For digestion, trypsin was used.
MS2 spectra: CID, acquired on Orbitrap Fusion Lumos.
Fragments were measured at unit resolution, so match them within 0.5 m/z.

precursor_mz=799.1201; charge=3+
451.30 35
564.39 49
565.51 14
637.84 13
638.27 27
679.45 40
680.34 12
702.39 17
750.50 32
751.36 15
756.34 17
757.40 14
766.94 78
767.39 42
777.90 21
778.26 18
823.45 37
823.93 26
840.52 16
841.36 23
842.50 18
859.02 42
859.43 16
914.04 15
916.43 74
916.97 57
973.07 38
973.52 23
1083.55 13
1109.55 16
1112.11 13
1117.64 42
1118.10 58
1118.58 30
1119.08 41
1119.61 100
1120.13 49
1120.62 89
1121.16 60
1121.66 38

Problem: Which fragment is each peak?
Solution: 451.30 (y1 +K(+304.21)); 564.39 (y2 +I); 679.45 (y3 +D); 750.50 (y4 +A); 914.04 (y11++); 638.27 (b6++); 702.39 (b7++ +E); 766.94 (b8++ +E); 823.45 (b9++ +L); 859.02 (b10++ +A); 916.43 (b11++ +D); 973.07 (b12++ +I); 565.51 (y2 isotope); 680.34 (y3 isotope); 751.36 (y4 isotope)

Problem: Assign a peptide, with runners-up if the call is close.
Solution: (+304.21)-TYK(+304.21)GSEEELADIK(+304.21)
Assignment confidence: 99%

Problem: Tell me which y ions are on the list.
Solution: y1, y2, y3, y4 and y11.